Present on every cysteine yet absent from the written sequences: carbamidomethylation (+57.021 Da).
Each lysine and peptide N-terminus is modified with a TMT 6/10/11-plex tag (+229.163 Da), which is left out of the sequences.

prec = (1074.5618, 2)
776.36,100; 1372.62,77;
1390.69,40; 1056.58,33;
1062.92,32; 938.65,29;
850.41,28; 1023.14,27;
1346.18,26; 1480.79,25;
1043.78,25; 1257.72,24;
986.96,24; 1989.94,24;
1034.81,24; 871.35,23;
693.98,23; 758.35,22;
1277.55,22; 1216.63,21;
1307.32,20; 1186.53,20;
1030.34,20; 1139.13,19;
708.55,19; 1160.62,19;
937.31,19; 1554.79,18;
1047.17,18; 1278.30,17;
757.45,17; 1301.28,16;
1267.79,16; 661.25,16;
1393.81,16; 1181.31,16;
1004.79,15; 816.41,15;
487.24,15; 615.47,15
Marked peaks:
615.47	a3
758.35	b4
776.36	y6
871.35	b5
1257.72	b8
1277.55	y10
1372.62	b9
1390.69	y11
Candidate: WLNDLLCLDCLNITR [90%]
Modified residues: only the fixed ones; Calculated mass: 2147.1070 Da; Precursor mass error: +0.9 ppm; Matched intensity: 32%; Protein match: RNA cytidine acetyltransferase (NAT10, Q9H0A0); Location: 480-494; Neutral mass: 2147.109 Da; Order taken from the database: W1-D4, L6-L8, C10-R15

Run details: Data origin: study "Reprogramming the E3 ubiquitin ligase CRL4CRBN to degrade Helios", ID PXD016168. The sample derives from Homo sapiens. The study develops small-molecule molecular glues that reprogram the CRL4-CRBN E3 ligase to degrade the Treg transcription factor Helios. Global proteomics in Jurkat cells treated with DMSO (triplicate) or 1 µM of compound ALV1 or ALV2 for 4 hours assesses degradation selectivity, with all conditions multiplexed in one TMT 11-plex pool analysed as 24 fractions. Enzyme used for proteolysis: trypsin. How were the spectra acquired? On Orbitrap Fusion Lumos, using CID. Fragments were measured at unit resolution, so match them within 0.5 m/z.